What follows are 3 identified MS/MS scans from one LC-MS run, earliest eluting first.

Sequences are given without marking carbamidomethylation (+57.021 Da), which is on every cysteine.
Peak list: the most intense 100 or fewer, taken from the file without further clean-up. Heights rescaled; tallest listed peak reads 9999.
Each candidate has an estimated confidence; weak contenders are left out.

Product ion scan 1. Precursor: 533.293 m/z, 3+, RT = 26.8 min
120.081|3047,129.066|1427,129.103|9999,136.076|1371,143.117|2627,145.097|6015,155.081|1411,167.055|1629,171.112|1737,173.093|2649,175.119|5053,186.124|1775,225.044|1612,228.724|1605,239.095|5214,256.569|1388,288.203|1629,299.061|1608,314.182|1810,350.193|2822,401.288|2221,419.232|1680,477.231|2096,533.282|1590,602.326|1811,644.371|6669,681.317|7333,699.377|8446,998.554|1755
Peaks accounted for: 175.119: y1 +R | 288.203: y2 +L | 401.288: y3 +L | 644.371: y5 +NE | 998.554: y9 | 173.093: b2 +AT | 314.182: y5-NH3++ | 155.081: b2-H2O | 145.097: a2
Hits: {"ATGGKANPGTVNELLR": "fairly high, 90%"}
Explained intensity: 32%

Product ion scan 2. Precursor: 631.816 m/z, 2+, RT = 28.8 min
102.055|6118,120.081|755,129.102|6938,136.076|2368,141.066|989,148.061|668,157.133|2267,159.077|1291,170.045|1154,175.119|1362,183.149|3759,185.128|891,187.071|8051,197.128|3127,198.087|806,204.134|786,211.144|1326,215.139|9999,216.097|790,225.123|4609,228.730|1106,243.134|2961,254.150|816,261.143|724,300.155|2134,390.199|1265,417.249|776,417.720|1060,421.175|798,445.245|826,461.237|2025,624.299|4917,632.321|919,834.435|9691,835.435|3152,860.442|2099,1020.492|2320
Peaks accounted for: 204.134: y2 +GK | 390.199: y4 +AD | 461.237: y5 +A | 624.299: y6 +Y | 834.435: y8 +PI | 417.720: y8++ | 1020.492: y10 +GE | 243.134: b2 +EL | 300.155: b3 +G | 129.102: y1-H2O | 225.123: b2-H2O | 102.055: a1 | 215.139: a2 | 159.077: internal GE-CO | 183.149: internal PI-CO | 187.071: internal GE | 211.144: internal PI | 445.245: internal PIYA | 136.076: imm Y | 835.435: y8 isotope
Hits: {"ELGEPIYAADGK": "high, 99%"}
Explained intensity: 79%

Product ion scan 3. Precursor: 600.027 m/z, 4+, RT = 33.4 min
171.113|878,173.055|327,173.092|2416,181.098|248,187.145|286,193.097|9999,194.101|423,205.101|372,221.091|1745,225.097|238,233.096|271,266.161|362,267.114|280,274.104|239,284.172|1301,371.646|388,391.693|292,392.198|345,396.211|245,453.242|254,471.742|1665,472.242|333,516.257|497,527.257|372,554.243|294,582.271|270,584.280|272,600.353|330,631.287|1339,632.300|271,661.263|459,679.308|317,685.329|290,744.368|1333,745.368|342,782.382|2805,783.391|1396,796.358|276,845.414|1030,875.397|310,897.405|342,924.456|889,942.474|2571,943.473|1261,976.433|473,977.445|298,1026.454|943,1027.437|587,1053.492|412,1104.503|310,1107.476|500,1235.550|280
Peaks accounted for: 284.172: y2 +HK | 516.257: y4 +TM | 631.287: y5 +D | 744.368: y6 +L | 845.414: y7 +T | 942.474: y8 +P | 471.742: y8++ | 221.091: b2 +GY | 266.161: y2-H2O | 924.456: y8-H2O | 1053.492: y9-NH3 | 527.257: y9-NH3++ | 584.280: y10-H2O++ | 875.397: b16-NH3++ | 193.097: a2 | 173.055: internal GD | 205.101: internal MT-CO | 225.097: internal HS | 233.096: internal MT | 274.104: internal TGD | 453.242: internal TTIH | 194.101: a2 isotope | 472.242: y8++ isotope | 745.368: y6 isotope | 943.473: y8 isotope
Hits: {"GYMTTIHSYTGDQPTLDTMHK": "fairly high, 90%"}
Explained intensity: 64%

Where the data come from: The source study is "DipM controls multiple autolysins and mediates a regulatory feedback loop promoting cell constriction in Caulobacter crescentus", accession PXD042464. This sample is of Caulobacter vibrioides origin. Experimental condition: strain: NA1000 derivative; material: cells; extract: anti-FLAG co-immunoprecipitation after formaldehyde crosslinking. The peptides come from proteins digested with trypsin. The fragmentation method was HCD, and the measurements were made on Q Exactive Plus.